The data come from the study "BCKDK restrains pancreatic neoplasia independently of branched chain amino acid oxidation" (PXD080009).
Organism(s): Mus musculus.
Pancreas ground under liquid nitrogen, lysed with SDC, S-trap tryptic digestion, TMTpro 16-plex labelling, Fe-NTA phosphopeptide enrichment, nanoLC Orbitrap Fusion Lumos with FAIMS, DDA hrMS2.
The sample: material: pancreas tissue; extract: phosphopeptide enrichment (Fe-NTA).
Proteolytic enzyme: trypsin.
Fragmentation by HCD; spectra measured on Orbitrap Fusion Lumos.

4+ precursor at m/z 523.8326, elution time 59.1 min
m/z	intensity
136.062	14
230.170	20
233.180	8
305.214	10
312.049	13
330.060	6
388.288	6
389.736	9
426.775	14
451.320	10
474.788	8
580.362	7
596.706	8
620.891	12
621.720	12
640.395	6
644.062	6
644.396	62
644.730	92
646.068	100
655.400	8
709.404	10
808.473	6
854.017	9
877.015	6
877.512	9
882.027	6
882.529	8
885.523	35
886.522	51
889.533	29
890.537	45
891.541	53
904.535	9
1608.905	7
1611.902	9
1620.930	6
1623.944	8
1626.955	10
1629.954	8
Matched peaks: whole tag (305.214), b(2)^2+ (426.775), y(1) (451.320), y(2) (580.362), y(5)^2+ (620.891), y(3) (709.404), y(4) (808.473)
Peptide candidates:
- [TMTpro]-K[TMTpro]DK[TMTpro]VEEK[TMTpro] - 0.90
Modified residues: a TMTpro tag on the N-terminus, a TMTpro tag on K1, a TMTpro tag on K3 and a TMTpro tag on K7; Elemental formula: C69[13C]28H166N14[15N]8O26; Monoisotopic mass: 2091.3046 Da; Precursor mass error: -1.6 ppm; Bonds covered: 5 of 6; Precursor neutral mass: 2091.301 Da; Residues whose order the peaks leave open: K1-D2